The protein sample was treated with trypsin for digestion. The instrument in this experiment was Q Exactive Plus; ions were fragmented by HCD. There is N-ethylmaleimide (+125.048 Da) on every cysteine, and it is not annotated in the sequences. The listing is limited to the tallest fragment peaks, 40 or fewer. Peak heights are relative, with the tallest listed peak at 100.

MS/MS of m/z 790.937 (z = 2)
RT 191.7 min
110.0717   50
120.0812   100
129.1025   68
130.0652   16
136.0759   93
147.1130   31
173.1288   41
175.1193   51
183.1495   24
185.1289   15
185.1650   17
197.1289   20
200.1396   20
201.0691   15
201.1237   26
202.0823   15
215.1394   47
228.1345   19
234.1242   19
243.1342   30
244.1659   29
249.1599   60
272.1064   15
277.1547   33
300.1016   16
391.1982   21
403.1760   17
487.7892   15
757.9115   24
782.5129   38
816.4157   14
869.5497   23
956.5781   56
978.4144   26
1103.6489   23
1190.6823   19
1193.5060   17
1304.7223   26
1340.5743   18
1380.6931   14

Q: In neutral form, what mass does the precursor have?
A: By the relation M = (m/z − 1.00728) × 2, M is 1579.859 Da.

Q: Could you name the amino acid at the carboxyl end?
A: The residue is lysine (K).

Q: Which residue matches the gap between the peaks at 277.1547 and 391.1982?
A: Measured gap 114.0435 versus residue mass 114.0429: a match to asparagine (N).

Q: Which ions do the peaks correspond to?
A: 147.1130 (y1) | 782.5129 (y8) | 869.5497 (y9) | 956.5781 (y10) | 1103.6489 (y11) | 1190.6823 (y12) | 1304.7223 (y13) | 277.1547 (b2) | 391.1982 (b3) | 129.1025 (y1-H2O) | 200.1396 (y2-H2O) | 201.1237 (y2-NH3) | 249.1599 (a2) | 185.1289 (int LA) | 202.0823 (int NS) | 228.1345 (int LN) | 120.0812 (F immonium) | 136.0759 (Y immonium)

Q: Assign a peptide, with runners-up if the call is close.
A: YLNSFSSPLAAVIAK (firm)

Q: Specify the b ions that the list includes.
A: b2 and b3.